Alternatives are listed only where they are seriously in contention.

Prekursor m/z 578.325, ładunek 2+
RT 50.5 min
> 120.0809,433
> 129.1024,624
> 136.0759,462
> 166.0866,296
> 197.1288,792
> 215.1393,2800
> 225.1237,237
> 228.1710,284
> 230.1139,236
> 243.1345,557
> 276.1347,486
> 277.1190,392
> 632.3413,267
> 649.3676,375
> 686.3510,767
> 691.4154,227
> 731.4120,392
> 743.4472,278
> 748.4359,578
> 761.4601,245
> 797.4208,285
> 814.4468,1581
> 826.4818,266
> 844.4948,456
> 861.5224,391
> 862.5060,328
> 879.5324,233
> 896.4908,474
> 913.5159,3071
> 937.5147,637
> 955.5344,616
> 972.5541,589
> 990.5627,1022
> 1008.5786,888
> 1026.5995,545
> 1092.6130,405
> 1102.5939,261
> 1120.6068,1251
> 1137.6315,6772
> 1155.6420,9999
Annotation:
166.0866 y1 +F
686.3510 y5
814.4468 y6 +K
913.5159 y7 +V
1026.5995 y8 +I
243.1345 b2 +EI
761.4601 b6
862.5060 b7 +T
990.5627 b8 +Q
276.1347 y2-H2O
277.1190 y2-NH3
797.4208 y6-NH3
896.4908 y7-NH3
225.1237 b2-H2O
743.4472 b6-H2O
844.4948 b7-H2O
972.5541 b8-H2O
215.1393 a2
1155.6420 precursor
120.0809 imm F
136.0759 imm Y
Putative peptide: EIVKKYTQF
Conf.: secure, 99%
Next best: none
Modified residues: none | Chemical formula: C55H86N12O15 | Monoisotopic mass: 1154.6336 Da | Intensity explained: 62% | Bonds covered: 7 of 8 | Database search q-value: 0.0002 | Organism: Homo sapiens

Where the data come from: Organism: Homo sapiens. Experimental condition: material: primary tumor tissue (large intestine); clinical group: colorectal adenocarcinoma; extract: HLA class I peptides (W6/32 immunoprecipitation). Which protease was used? None; the peptides were measured undigested. These spectra were measured on Orbitrap Ascend.